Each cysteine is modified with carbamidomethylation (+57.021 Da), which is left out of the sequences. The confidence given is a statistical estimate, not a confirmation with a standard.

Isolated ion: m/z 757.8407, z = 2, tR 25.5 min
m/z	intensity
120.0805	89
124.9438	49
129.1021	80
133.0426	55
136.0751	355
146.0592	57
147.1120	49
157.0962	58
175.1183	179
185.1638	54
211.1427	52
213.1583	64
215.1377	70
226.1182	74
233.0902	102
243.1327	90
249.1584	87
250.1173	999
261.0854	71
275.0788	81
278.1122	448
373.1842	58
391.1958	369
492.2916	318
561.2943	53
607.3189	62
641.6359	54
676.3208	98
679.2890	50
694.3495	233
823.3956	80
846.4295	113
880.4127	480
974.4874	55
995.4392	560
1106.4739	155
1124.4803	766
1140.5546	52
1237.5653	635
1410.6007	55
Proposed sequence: NYLEDGESDGFLR
Match confidence: very strong, 99%
Chemical formula: C65H95N17O25 | Theoretical neutral mass: 1513.6685 Da | Precursor error: -1.1 ppm | Matched intensity: 81% | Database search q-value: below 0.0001
Fragment matches:
- immonium F, 120.0805
- immonium Y, 136.0751
- y1, 175.1183
- internal LE-CO, 215.1377
- internal LE, 243.1327
- a2, 250.1173
- b2-NH3, 261.0854
- b2, 278.1122
- b3-H2O, 373.1842
- b3, 391.1958
- y4, 492.2916
- y5, 607.3189
- y6, 694.3495
- y7, 823.3956
- y8, 880.4127
- y9, 995.4392
- y10-H2O, 1106.4739
- y10, 1124.4803
- y11, 1237.5653

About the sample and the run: organism=Canis lupus lupus. Experimental condition: material: periodontal ligament stem cells. The proteins were cleaved with trypsin. The mass spectrometer was Q Exactive.